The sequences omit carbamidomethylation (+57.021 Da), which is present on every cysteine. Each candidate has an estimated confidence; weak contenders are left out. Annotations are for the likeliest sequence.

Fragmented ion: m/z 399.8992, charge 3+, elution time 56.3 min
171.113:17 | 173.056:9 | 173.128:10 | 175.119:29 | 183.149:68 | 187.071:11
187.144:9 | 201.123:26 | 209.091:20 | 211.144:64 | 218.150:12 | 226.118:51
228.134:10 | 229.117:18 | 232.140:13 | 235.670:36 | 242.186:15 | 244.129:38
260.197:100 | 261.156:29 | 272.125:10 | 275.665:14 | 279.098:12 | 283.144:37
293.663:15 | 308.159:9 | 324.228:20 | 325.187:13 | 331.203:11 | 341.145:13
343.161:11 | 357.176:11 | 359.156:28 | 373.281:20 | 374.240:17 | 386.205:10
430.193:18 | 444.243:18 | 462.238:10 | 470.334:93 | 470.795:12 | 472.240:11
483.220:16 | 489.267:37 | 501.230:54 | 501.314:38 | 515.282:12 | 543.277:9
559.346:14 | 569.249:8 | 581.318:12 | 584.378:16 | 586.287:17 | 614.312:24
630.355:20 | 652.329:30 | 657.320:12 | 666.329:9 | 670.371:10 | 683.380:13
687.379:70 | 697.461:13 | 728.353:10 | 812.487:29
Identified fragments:
260.197	y(2) +LK
373.281	y(3) +I
187.144	y(3) 2+
470.334	y(4) +P
235.670	y(4) 2+
584.378	y(5) +N
697.461	y(6) +I
812.487	y(7) +D
470.795	y(8) 2+ +K
386.205	b(4)
501.230	b(5) +D
614.312	b(6) +I
728.353	b(7) +N
242.186	y(2)-H2O
483.220	b(5)-H2O
324.228	internal-PIL
325.187	internal-INP
343.161	internal-DIN
359.156	internal-DKD
430.193	internal-ADKD
472.240	internal-DKDI
Putative peptide: AADKDINPILK
Est. probability: 99%
Other candidates: none found
Modified residues: none
Chemical formula: C53H92N14O17
Precursor mass error: -0.6 ppm
Backbone bonds with an ion: 7 of 10
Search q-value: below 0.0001
Protein: Inner membrane-spanning protein YciB (ispZ, Q5LTS6)
Taxon: Ruegeria pomeroyi
Neutral mass: 1196.676 Da
Stretches of unproven order: A1-D3, L10-K11
Probably mixed in: LGEGLVGR (2+), giving b(2) 171.113, y(1) 175.119, y(2) 232.140, b(4) 357.176, y(5) 501.314, y(6) 630.355, y(7) 687.379

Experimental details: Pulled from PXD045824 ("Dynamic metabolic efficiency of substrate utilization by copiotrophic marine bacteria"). The study covers Alteromonas macleodii and Ruegeria pomeroyi DSS-3. Recorded for this sample: strain: DSS-3; material: cells; medium: acetate. Proteins were cut into peptides with trypsin. MS/MS acquired on Orbitrap Fusion.